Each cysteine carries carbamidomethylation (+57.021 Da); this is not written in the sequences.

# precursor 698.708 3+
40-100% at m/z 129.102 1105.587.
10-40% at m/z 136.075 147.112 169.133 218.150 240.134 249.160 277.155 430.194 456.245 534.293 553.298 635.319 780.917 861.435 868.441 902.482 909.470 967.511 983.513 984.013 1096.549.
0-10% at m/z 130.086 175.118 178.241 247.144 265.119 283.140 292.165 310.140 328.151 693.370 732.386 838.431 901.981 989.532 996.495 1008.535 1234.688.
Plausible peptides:
1) KYLEPTEKPVAEFKTDAK, secure
Elemental formula: C96H152N22O30 | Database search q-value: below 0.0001 | Observed mass: 2093.102 Da | Order taken from the database: L3-E4, P5-T6, F13-D16
Assignments:
147.112  y1 +K
218.150  y2 +A
838.431  y7
909.470  y8 +A
1008.535  y9 +V
1105.587  y10 +P
553.298  y10^2
780.917  y14^2
901.981  y16^2 +LE
983.513  y17^2 +Y
292.165  b2 +KY
534.293  b4 +LE
732.386  b6 +PT
861.435  b7 +E
989.532  b8 +K
693.370  b12^2
129.102  y1-18
130.086  y1-17
249.160  int(YL-28)
277.155  int(YL)
310.140  int(EPT-18)
328.151  int(EPT)
456.245  int(PTEK)
136.075  imm(Y)
902.482  y16^2 13C
984.013  y17^2 13C
Likely also present: DGKEVGEITTGYK (2+, m/z 698.85): b4 430.194, y8 868.441, y9 967.511, y10 1096.549

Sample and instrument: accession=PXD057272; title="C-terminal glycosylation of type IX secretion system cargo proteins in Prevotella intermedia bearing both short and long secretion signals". Taxon: Prevotella intermedia ATCC 25611 = DSM 20706. Sample details: strain: ATCC 25611; medium: brain-heart infusion and tryptic soy broth with hemin, vitamin K and cysteine; time: 24 h growth. The sample was digested using trypsin. Instrument: Orbitrap Fusion Lumos.